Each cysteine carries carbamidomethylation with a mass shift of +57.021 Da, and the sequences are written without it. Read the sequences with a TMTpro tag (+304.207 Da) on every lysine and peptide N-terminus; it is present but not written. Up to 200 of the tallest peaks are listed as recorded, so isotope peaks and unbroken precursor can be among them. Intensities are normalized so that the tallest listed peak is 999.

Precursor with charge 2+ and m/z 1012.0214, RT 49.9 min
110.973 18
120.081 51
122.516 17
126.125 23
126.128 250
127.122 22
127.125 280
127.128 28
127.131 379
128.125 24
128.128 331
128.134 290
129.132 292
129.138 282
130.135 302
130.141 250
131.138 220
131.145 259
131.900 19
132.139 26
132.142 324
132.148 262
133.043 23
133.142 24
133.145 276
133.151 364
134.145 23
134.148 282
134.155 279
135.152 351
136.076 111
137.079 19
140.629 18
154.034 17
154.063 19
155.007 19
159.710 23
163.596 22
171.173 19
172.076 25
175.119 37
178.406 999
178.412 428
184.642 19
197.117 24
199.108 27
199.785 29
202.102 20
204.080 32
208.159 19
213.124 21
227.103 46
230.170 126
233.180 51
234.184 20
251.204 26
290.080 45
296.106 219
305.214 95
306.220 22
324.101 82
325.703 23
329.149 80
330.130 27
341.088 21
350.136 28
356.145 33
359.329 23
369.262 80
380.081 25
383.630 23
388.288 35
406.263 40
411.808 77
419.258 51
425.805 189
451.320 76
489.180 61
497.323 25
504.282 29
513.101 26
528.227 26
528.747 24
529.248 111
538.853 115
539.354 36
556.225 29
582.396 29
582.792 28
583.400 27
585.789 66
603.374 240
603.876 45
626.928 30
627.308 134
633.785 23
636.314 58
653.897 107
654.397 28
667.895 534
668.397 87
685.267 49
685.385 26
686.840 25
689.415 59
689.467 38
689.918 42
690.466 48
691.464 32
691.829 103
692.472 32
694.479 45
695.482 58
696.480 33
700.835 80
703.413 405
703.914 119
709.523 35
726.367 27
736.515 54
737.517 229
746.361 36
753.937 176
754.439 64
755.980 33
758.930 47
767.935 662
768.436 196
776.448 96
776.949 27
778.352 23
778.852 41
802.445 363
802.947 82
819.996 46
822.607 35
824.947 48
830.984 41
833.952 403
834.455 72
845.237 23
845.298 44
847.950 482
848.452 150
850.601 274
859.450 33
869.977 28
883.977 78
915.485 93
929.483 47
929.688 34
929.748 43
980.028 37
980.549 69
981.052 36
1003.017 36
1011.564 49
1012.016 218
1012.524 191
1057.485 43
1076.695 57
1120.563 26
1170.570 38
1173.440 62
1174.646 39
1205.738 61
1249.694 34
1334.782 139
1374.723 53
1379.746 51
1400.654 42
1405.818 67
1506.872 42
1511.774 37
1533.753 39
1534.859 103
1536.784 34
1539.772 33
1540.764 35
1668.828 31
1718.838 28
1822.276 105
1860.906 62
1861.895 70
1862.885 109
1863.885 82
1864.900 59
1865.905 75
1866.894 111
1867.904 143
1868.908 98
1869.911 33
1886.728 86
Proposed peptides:
#1 KLPEEEAECYF [0.99]
Elemental formula: C79[13C]14H141N15[15N]4O28S | Precursor error: +0.9 ppm | Bond coverage: 9 of 10 | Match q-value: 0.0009 | Precursor neutral mass: 2022.028 Da
Matched peaks: 120.081 [imm F] | 126.125 [reporter] | 126.128 [reporter] | 127.122 [reporter] | 127.125 [reporter] | 127.128 [reporter] | 127.131 [reporter] | 128.125 [reporter] | 128.128 [reporter] | 128.134 [reporter] | 129.132 [reporter] | 129.138 [reporter] | 130.135 [reporter] | 130.141 [reporter] | 131.138 [reporter] | 131.145 [reporter] | 132.139 [reporter] | 132.142 [reporter] | 132.148 [reporter] | 133.043 [imm C(cam)] | 133.142 [reporter] | 133.145 [reporter] | 133.151 [reporter] | 134.145 [reporter] | 134.148 [reporter] | 134.155 [reporter] | 135.152 [reporter] | 136.076 [imm Y] | 137.079 [imm Y M+1] | 305.214 [intact tag] | 306.220 [intact tag M+1] | 329.149 [y2] | 330.130 [internal EEA] | 356.145 [internal PEE] | 489.180 [y3] | 556.225 [internal PEEEA] | 603.374 [b5²⁺] | 603.876 [b5²⁺ M+1] | 667.895 [b6²⁺] | 668.397 [b6²⁺ M+1] | 685.267 [internal PEEEAE] | 703.413 [b7²⁺] | 703.914 [b7²⁺ M+1] | 709.523 [a1] | 737.517 [b1] | 758.930 [b8-H2O²⁺] | 767.935 [b8²⁺] | 768.436 [b8²⁺ M+1] | 822.607 [a2] | 847.950 [b9²⁺] | 848.452 [b9²⁺ M+1] | 850.601 [b2] | 929.483 [b10²⁺] | 1003.017 [precursor-H2O²⁺] | 1012.016 [precursor²⁺] | 1012.524 [precursor²⁺ M+1] | 1076.695 [b4] | 1173.440 [y9] | 1205.738 [b5] | 1334.782 [b6] | 1405.818 [b7] | 1506.872 [a8] | 1534.859 [b8]

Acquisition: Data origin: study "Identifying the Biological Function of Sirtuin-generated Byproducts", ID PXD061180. The sample was taken from Homo sapiens. The proteins were cleaved with trypsin. Run on Orbitrap Fusion Lumos, fragmented with HCD.